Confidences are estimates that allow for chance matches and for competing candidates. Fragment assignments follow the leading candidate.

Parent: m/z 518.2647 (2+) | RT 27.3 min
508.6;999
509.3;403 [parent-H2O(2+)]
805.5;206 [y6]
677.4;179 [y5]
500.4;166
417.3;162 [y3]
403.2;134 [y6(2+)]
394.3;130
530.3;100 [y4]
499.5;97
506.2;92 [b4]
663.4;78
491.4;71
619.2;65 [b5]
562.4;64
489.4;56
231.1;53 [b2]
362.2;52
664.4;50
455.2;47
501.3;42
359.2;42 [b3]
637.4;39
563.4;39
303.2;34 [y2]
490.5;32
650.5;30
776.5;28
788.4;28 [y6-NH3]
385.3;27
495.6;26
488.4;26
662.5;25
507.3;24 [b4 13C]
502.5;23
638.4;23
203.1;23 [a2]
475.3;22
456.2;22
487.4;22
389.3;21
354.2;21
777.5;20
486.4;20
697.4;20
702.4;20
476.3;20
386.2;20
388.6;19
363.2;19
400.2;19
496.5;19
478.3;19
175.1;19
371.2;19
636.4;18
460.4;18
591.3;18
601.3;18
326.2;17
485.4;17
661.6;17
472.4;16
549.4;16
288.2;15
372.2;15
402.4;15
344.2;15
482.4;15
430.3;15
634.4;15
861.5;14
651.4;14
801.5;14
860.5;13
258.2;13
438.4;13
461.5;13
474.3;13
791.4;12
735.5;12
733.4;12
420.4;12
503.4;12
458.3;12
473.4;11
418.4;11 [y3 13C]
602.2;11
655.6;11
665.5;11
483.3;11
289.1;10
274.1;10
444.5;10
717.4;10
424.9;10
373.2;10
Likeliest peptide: TEQFINQR
How sure: very high, 99%
Modified residues: none
Chemical formula: C44H70N14O15
Monoisotopic mass: 1034.5145 Da
Mass error: +0.3 ppm
Explained intensity: 33%

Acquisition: Proteins were proteolysed with trypsin. Spectra were acquired by CID fragmentation; the instrument was LTQ Orbitrap Velos. Expect fragment mass errors of up to 0.5 m/z.